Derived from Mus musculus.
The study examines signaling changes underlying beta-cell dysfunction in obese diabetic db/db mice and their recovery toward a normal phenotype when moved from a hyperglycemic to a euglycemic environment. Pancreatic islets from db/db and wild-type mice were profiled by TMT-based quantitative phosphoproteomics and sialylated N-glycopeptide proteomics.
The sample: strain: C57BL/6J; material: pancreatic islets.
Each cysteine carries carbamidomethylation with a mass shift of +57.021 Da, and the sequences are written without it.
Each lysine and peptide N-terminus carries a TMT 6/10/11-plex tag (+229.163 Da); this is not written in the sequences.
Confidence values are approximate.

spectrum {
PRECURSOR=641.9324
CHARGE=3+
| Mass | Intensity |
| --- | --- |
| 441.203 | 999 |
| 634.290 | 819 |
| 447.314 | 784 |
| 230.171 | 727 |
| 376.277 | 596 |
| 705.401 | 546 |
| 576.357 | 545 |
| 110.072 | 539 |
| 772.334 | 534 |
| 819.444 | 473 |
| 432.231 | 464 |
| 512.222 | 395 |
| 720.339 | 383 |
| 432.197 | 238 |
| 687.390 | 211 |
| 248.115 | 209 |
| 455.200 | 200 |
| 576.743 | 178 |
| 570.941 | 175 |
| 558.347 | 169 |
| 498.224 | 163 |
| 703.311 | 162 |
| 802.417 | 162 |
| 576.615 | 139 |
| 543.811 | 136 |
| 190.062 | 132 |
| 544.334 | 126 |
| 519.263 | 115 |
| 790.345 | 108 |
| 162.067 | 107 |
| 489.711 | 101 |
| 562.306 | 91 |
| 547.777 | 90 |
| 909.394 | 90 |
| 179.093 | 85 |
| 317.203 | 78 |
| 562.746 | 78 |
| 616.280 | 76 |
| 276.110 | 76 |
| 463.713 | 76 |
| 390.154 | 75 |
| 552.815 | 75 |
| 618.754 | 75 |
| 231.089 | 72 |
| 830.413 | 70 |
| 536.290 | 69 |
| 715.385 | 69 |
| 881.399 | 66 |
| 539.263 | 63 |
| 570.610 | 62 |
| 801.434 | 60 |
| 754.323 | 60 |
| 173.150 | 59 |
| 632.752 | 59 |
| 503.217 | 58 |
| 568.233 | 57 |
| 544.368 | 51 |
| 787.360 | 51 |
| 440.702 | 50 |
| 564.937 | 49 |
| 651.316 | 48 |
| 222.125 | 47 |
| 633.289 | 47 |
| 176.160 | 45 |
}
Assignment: SDSDS[+79.9663]S[+79.9663]HNEEAK [very strong]
Molecular formula: C65[13C]8H118N18[15N]2O36P2; Protein's organism: Mus musculus; Precursor neutral mass: 1922.775 Da; Order taken from the database: S5-H7
Fragment ions: imm. H (110.07), tag ion (230.17), b1 (317.20), y1 (376.28), b2 (432.23), y2 (447.31), b3 (519.26), y3-H2O (558.35), y3 (576.36), b4-H2O (616.28), b4 (634.29), y4-H2O (687.39), b5-H3PO4 (703.31), y4 (705.40), y5-H2O (801.43), y5-NH3 (802.42), y5 (819.44)